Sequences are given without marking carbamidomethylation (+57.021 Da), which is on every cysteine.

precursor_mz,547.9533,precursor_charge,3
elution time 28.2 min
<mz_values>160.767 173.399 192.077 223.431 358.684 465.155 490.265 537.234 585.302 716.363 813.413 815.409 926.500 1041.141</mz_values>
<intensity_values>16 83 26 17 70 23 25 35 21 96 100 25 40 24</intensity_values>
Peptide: VREEAVELPEVSER - very likely
Modified residues: none | Formula: C69H116N20O26 | Calculated monoisotopic mass: 1640.8370 Da | Share of listed intensity explained: 59% | Bond coverage: 4 of 13 | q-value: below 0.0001 | Observed mass: 1640.838 Da | Cleavage: one end was not made by the enzyme | Residues the ladder does not order: V1-A5, V6-E7, P9-E10, V11-R14
Peak assignments: 358.684 = y6++, 490.265 = y4, 585.302 = b5, 716.363 = y6, 813.413 = b7, 926.500 = b8

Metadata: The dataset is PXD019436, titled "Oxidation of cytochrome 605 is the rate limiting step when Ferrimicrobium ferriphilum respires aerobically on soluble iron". The sample derives from Ferrimicrobium acidiphilum DSM 19497. Digested with trypsin. The measurements used Orbitrap Fusion as the mass spectrometer and HCD for fragmentation.